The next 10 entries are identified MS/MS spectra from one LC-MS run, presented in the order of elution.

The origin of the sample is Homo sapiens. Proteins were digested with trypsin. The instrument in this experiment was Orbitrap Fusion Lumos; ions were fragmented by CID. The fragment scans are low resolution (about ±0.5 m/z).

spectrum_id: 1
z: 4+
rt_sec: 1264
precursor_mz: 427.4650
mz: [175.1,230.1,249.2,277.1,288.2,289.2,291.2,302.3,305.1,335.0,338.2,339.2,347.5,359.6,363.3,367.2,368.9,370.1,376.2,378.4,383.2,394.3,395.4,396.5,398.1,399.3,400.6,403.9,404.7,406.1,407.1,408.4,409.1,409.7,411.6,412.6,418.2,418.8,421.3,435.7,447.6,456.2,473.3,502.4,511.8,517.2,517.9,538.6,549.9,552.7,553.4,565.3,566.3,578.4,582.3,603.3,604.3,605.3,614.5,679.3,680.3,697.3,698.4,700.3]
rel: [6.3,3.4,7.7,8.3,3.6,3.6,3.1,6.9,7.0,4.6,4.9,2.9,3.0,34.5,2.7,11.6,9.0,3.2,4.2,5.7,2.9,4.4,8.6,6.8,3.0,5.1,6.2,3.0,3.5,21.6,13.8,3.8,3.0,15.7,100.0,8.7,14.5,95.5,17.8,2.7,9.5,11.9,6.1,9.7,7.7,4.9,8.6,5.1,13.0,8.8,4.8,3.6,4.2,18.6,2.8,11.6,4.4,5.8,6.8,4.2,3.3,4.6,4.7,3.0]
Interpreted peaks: 175.1 [y1+], 399.3 [y3+], 456.2 [y4+], 603.3 [y5+], 418.8 [y7++], 549.9 [y9++], 447.6 [y11+++], 367.2 [b1+], 552.7 [b7++], 418.2 [b8+++], 604.3 [y5+ isotope]
Candidate: (+229.16)-HLEM(+15.99)NPHFGSHR
Chance of being right: 99%
Alternatives: none in contention
Mods: a TMT 6/10/11-plex tag on the N-terminus and oxidation on M4
Elemental formula: C71[13C]4H112N23[15N]O20S
Matched intensity: 30%
Backbone bonds with an ion: 7 of 11
Species: Homo sapiens
Observed mass: 1705.831 Da

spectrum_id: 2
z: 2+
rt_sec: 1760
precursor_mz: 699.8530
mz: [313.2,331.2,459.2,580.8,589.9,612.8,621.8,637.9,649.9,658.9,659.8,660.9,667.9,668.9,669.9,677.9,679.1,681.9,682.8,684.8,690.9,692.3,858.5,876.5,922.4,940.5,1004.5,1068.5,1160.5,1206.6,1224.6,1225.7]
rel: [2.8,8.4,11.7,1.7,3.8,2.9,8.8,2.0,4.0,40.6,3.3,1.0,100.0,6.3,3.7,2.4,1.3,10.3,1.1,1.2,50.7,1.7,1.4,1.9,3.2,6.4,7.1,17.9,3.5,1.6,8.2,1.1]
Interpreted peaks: 331.2 [y2+], 940.5 [y7+], 459.2 [b3+], 1068.5 [b8+], 1224.6 [b9+], 612.8 [b9++], 313.2 [y2-H2O+], 922.4 [y7-H2O+], 1206.6 [b9-H2O+], 690.9 [precursor-H2O++], 1225.7 [b9+ isotope]
Candidate: (+229.16)-GGDLM(+15.99)AYDRR
Chance of being right: 90%
Alternatives: none in contention
Mods: a TMT 6/10/11-plex tag on the N-terminus and oxidation on M5
Elemental formula: C55[13C]4H96N17[15N]O19S
Matched intensity: 36%
Backbone bonds with an ion: 3 of 9
Species: Homo sapiens
Observed mass: 1397.691 Da

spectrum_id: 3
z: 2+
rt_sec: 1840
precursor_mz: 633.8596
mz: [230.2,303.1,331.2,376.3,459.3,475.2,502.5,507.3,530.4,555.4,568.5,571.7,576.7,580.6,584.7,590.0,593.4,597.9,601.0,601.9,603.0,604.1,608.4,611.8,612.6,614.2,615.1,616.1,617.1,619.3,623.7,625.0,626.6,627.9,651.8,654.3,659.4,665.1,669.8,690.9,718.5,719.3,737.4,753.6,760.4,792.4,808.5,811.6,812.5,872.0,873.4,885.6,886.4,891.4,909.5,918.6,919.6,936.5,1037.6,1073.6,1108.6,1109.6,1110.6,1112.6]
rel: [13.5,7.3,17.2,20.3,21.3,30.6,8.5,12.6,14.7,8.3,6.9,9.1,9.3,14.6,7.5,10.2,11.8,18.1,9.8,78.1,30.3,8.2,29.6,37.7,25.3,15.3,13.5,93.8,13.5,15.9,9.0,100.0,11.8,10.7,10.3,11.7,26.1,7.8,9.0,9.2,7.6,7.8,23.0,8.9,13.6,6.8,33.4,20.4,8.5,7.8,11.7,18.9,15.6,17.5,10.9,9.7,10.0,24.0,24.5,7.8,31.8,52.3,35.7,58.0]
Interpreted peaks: 376.3 [y1+], 507.3 [y2+], 608.4 [y3+], 737.4 [y4+], 808.5 [y5+], 936.5 [y6+], 331.2 [b1+], 459.3 [b2+], 530.4 [b3+], 659.4 [b4+], 760.4 [b5+], 891.4 [b6+], 719.3 [y4-H2O+], 873.4 [b6-H2O+], 303.1 [a1+], 625.0 [precursor-H2O++]
Candidate: (+229.16)-TQAETMK(+229.16)
Chance of being right: 99%
Alternatives: none in contention
Mods: a TMT 6/10/11-plex tag on the N-terminus and a TMT 6/10/11-plex tag on K7
Elemental formula: C48[13C]8H97N11[15N]2O17S
Matched intensity: 30%
Backbone bonds with an ion: 6 of 6
Species: Homo sapiens
Observed mass: 1265.705 Da

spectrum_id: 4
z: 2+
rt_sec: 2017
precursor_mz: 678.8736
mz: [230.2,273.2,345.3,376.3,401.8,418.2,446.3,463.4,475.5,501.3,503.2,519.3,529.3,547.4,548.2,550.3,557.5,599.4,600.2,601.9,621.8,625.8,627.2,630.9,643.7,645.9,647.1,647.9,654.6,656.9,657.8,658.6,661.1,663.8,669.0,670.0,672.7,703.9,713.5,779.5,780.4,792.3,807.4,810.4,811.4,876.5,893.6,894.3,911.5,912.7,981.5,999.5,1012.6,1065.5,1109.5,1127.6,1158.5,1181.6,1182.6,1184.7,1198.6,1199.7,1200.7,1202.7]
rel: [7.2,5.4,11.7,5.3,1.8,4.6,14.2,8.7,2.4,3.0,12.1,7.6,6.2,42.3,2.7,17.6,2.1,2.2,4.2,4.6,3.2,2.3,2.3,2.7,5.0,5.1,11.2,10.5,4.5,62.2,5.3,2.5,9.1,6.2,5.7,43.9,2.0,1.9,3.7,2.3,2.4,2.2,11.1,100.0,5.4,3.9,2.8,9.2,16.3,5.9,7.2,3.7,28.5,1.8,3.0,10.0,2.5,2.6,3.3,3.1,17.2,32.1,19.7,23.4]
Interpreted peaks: 376.3 [y1+], 463.4 [y2+], 550.3 [y3+], 713.5 [y4+], 810.4 [y5+], 911.5 [y6+], 1012.6 [y7+], 345.3 [b1+], 446.3 [b2+], 547.4 [b3+], 807.4 [b5+], 894.3 [b6+], 981.5 [b7+], 893.6 [y6-H2O+], 529.3 [b3-H2O+], 876.5 [b6-H2O+], 418.2 [a2+], 519.3 [a3+], 779.5 [a5+], 670.0 [precursor-H2O++], 548.2 [b3+ isotope], 811.4 [y5+ isotope]
Candidate: (+229.16)-DTTPYSSK(+229.16)
Chance of being right: 99%
Alternatives: none in contention
Mods: a TMT 6/10/11-plex tag on the N-terminus and a TMT 6/10/11-plex tag on K8
Elemental formula: C54[13C]8H99N11[15N]2O20
Matched intensity: 53%
Backbone bonds with an ion: 7 of 7
Species: Homo sapiens
Observed mass: 1355.733 Da

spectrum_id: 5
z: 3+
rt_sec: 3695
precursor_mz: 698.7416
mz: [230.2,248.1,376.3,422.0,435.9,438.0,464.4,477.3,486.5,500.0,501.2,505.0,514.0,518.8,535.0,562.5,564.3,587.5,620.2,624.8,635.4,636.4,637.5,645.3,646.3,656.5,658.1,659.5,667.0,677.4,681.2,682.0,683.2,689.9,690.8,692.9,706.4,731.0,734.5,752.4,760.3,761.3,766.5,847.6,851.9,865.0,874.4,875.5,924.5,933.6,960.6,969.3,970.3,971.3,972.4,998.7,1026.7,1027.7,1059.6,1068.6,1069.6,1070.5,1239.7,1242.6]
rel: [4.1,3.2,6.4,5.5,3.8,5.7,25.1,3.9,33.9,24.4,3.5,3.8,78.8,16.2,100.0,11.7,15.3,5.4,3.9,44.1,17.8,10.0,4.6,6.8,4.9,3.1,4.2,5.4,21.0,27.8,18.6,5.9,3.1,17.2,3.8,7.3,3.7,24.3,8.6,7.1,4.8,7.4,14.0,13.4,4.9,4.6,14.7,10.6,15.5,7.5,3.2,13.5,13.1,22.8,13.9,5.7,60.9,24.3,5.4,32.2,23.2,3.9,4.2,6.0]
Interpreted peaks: 874.4 [y8+], 438.0 [y8++], 971.3 [y9+], 486.5 [y9++], 1068.6 [y10+], 535.0 [y10++], 587.5 [b1+], 435.9 [b4++], 464.4 [b5++], 1026.7 [b6+], 514.0 [b6++], 562.5 [b7++], 659.5 [b9++], 960.6 [b15++], 760.3 [y7-NH3+], 656.5 [a2+], 692.9 [precursor-H2O+++], 875.5 [y8+ isotope], 972.4 [y9+ isotope], 1027.7 [b6+ isotope], 1069.6 [y10+ isotope]
Candidate: (+229.16)-K(+229.16)PSVGVPPPASPSYPR
Chance of being right: 99%
Alternatives: none in contention
Mods: a TMT 6/10/11-plex tag on the N-terminus and a TMT 6/10/11-plex tag on K1
Elemental formula: C91[13C]8H158N22[15N]2O25
Matched intensity: 53%
Backbone bonds with an ion: 8 of 15
Species: Homo sapiens
Observed mass: 2093.203 Da

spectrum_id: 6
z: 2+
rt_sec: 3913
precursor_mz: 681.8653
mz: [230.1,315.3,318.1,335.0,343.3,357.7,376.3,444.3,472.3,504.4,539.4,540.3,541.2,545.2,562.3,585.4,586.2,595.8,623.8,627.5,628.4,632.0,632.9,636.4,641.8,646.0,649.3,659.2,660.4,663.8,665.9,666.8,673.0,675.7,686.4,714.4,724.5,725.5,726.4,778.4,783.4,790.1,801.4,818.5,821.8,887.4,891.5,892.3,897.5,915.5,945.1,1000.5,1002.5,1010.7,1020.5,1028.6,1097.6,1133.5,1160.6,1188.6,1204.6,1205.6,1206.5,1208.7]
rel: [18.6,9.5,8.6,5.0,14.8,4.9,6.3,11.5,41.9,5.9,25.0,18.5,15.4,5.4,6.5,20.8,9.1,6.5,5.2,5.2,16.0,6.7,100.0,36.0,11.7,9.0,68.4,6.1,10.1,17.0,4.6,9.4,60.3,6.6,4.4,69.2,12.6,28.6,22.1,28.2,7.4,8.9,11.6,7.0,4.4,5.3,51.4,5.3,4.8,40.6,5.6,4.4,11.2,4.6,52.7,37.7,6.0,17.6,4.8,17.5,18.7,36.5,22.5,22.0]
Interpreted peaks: 335.0 [y2+], 562.3 [y4+], 649.3 [y5+], 778.4 [y6+], 891.5 [y7+], 1020.5 [y8+], 343.3 [b1+], 472.3 [b2+], 585.4 [b3+], 714.4 [b4+], 801.4 [b5+], 915.5 [b6+], 1028.6 [b7+], 1188.6 [b8+], 318.1 [y2-NH3+], 545.2 [y4-NH3+], 1002.5 [y8-H2O+], 783.4 [b5-H2O+], 897.5 [b6-H2O+], 1010.7 [b7-H2O+], 315.3 [a1+], 444.3 [a2+], 686.4 [a4+], 1160.6 [a8+], 673.0 [precursor-H2O++], 586.2 [b3+ isotope], 892.3 [y7+ isotope]
Candidate: (+229.16)-LEIESNIC(+57.02)R
Chance of being right: 99%
Alternatives: none in contention
Mods: a TMT 6/10/11-plex tag on the N-terminus and carbamidomethylation on C8
Elemental formula: C54[13C]4H100N15[15N]O19S
Matched intensity: 52%
Backbone bonds with an ion: 8 of 8
Species: Homo sapiens
Observed mass: 1361.716 Da

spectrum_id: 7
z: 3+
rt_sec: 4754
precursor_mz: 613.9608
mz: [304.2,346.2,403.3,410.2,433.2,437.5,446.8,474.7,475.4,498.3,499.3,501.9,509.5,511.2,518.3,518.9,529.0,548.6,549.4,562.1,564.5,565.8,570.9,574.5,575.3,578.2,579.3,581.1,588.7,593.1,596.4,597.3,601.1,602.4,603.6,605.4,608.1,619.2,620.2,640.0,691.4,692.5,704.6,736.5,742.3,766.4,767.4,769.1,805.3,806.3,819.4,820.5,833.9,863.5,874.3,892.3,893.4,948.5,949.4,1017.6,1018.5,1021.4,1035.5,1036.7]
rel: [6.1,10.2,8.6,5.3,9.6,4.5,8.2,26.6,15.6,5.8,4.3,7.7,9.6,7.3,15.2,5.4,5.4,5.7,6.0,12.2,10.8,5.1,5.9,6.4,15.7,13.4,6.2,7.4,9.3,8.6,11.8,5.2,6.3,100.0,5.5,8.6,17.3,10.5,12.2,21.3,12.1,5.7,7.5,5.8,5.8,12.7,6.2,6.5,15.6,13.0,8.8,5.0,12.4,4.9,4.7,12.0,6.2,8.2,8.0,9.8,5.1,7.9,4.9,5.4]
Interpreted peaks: 304.2 [y2+], 433.2 [y3+], 562.1 [y4+], 619.2 [y5+], 805.3 [y6+], 892.3 [y7+], 446.8 [y7++], 1021.4 [y8+], 511.2 [y8++], 575.3 [y9++], 578.2 [b3+], 691.4 [b4+], 819.4 [b5+], 948.5 [b6+], 474.7 [b6++], 1035.5 [b7+], 518.3 [b7++], 640.0 [b9++], 833.9 [b12++], 874.3 [y7-H2O+], 509.5 [b7-H2O++], 602.4 [b8-H2O++], 403.3 [a2+ or y6++], 608.1 [precursor-H2O+++], 579.3 [b3+ isotope], 692.5 [b4+ isotope], 820.5 [b5+ isotope], 893.4 [y7+ isotope]
Candidate: (+229.16)-NSFLQESWGEEER
Chance of being right: 99%
Alternatives: none in contention
Mods: a TMT 6/10/11-plex tag on the N-terminus
Elemental formula: C77[13C]4H119N20[15N]O28
Matched intensity: 59%
Backbone bonds with an ion: 10 of 12
Species: Homo sapiens
Observed mass: 1838.861 Da

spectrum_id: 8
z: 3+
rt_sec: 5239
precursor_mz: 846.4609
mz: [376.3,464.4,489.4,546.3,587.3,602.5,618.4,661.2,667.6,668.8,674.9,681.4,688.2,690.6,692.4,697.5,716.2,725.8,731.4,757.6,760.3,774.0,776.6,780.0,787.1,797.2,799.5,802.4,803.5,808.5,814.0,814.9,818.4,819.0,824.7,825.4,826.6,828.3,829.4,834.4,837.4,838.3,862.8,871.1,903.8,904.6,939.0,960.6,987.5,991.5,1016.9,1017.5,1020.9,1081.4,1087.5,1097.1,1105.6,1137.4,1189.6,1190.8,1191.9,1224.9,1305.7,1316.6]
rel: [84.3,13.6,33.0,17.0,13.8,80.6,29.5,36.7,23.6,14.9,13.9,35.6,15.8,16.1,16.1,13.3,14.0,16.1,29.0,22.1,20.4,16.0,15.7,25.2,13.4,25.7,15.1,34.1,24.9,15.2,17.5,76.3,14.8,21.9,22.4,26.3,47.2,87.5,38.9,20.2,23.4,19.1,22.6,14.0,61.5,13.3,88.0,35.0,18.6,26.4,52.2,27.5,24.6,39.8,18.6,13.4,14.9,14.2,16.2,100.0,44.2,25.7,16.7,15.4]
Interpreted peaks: 376.3 [y1+], 618.4 [y3+], 731.4 [y4+], 991.5 [y6+], 1105.6 [y7+], 1305.7 [y9+], 760.3 [y11++], 939.0 [y12++], 1097.1 [y15++], 546.3 [b3+], 661.2 [b4+], 681.4 [b8++], 774.0 [b10++], 903.8 [b12++], 960.6 [b13++], 1016.9 [b14++], 1081.4 [b15++]
Candidate: (+229.16)-DNSDK(+229.16)TLEANEMLLEK(+229.16)
Chance of being right: 99%
Alternatives: none in contention
Mods: a TMT 6/10/11-plex tag on the N-terminus, a TMT 6/10/11-plex tag on K5 and a TMT 6/10/11-plex tag on K16
Elemental formula: C100[13C]12H188N23[15N]3O37S
Matched intensity: 33%
Backbone bonds with an ion: 12 of 15
Species: Homo sapiens
Observed mass: 2536.361 Da

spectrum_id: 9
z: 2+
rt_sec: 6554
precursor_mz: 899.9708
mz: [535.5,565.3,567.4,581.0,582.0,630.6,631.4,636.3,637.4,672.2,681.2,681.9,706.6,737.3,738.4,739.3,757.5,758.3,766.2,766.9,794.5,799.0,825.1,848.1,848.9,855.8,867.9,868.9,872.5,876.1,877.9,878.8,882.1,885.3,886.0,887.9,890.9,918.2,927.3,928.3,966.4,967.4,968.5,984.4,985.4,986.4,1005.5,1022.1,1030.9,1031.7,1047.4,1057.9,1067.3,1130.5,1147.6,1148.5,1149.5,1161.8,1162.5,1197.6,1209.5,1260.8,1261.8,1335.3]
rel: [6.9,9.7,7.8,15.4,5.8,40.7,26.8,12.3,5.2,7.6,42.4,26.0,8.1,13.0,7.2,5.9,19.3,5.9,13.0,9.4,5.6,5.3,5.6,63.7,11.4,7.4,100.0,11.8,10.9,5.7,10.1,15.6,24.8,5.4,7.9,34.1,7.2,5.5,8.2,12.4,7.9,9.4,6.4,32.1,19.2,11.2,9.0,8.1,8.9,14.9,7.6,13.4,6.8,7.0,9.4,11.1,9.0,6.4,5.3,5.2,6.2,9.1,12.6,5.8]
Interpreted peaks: 1005.5 [y8+], 1209.5 [y10+], 794.5 [b5+]
Candidate: (+229.16)-QTMGFPLLTYQDR
Chance of being right: 90%
Alternatives: none in contention
Mods: a TMT 6/10/11-plex tag on the N-terminus
Elemental formula: C78[13C]4H128N19[15N]O23S
Matched intensity: 2%
Backbone bonds with an ion: 2 of 12
Species: Homo sapiens
Observed mass: 1797.927 Da

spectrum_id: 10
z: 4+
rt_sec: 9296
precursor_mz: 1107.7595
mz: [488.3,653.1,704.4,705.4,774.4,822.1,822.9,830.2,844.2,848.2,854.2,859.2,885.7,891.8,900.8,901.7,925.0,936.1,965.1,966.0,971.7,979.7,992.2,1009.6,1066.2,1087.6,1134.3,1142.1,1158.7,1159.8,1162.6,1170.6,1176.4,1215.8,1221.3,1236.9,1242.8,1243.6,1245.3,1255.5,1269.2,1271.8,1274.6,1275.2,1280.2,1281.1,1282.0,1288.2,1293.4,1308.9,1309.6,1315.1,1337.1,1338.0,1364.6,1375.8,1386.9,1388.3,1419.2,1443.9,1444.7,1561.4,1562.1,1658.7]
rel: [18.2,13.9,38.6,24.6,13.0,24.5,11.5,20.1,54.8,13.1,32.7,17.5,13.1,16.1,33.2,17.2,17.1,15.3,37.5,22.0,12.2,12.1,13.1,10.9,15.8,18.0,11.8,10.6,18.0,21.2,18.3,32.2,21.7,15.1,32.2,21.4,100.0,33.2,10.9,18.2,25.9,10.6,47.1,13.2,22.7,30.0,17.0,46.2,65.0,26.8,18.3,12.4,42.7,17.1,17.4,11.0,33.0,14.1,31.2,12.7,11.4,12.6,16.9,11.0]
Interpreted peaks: 488.3 [y4+], 704.4 [y6+], 1315.1 [y22++], 971.7 [b7+], 653.1 [b10++], 844.2 [b14++], 900.8 [b15++], 965.1 [b16++], 1158.7 [b19++], 1215.8 [b20++], 1280.2 [b21++], 1443.9 [b24++]
Candidate: (+229.16)-SRDNGPDGM(+15.99)EPEGVIESNWNEIVDSFDDM(+15.99)NLSESLLR
Chance of being right: 90%
Alternatives: none in contention
Mods: a TMT 6/10/11-plex tag on the N-terminus, oxidation on M9 and oxidation on M29
Elemental formula: C182[13C]4H288N49[15N]O71S2
Matched intensity: 20%
Backbone bonds with an ion: 11 of 36
Species: Homo sapiens
Observed mass: 4427.009 Da